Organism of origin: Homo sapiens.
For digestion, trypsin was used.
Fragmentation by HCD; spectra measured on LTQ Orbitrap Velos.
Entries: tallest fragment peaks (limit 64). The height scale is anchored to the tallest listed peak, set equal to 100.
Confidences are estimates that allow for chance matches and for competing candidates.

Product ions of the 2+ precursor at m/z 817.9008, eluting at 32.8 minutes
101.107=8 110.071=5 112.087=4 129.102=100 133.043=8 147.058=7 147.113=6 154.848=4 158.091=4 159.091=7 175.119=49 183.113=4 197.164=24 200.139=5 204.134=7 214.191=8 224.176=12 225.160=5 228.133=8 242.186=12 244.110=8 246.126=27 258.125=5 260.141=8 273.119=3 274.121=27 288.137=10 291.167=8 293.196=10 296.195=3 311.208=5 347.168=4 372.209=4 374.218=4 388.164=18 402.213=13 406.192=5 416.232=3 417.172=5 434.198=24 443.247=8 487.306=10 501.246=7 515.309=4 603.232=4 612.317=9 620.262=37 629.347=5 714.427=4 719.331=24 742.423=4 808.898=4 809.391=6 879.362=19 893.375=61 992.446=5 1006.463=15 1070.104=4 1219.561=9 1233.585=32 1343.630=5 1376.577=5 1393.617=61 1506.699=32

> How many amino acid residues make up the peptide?
Its length is 14 residues.

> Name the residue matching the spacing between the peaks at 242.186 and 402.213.
The gap comes to 160.027. The residue that fits is cysteine (C) with carbamidomethylation, residue mass 160.031.

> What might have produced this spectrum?
KLC(+57.02)LNIC(+71.04)VGESGDR - 0.90

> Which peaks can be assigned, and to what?
| m/z | ion |
|---|---|
| 893.375 | y8 |
| 1393.617 | y12 |
| 175.119 | y1 |
| 620.262 | y6 |
| 1233.585 | y11 |
| 1506.699 | y13 |
| 246.126 | internal LC(+57.02)-CO |
| 274.121 | internal LC(+57.02) |
| 434.198 | y4 |
| 719.331 | y7 |
| 388.164 | internal C(+57.02)LN |
| 1006.463 | y9 |
| 402.213 | b3 |
| 242.186 | b2 |
| 224.176 | b2-H2O |
| 288.137 | internal IC(+71.04) |
| 612.317 | b5-NH3 |
| 228.133 | internal LN |
| 260.141 | internal IC(+71.04)-CO |
| 214.191 | a2 |
| 133.043 | immonium C(cam) |
| 101.107 | a1 |
| 501.246 | internal LC(+57.02)LN |
| 809.391 | precursor-NH3^2+ |
| 629.347 | b5 |
| 417.172 | y4-NH3 |
| 200.139 | internal LN-CO |
| 225.160 | b2-NH3 |
| 742.423 | b6 |
| 158.091 | y1-NH3 |
| 714.427 | a6 |
| 603.232 | y6-NH3 |
| 347.168 | y3 |
| 808.898 | precursor-H2O^2+ |
| 112.087 | immonium R-NH3 |
| 374.218 | a3 |
| 273.119 | y2-NH3 |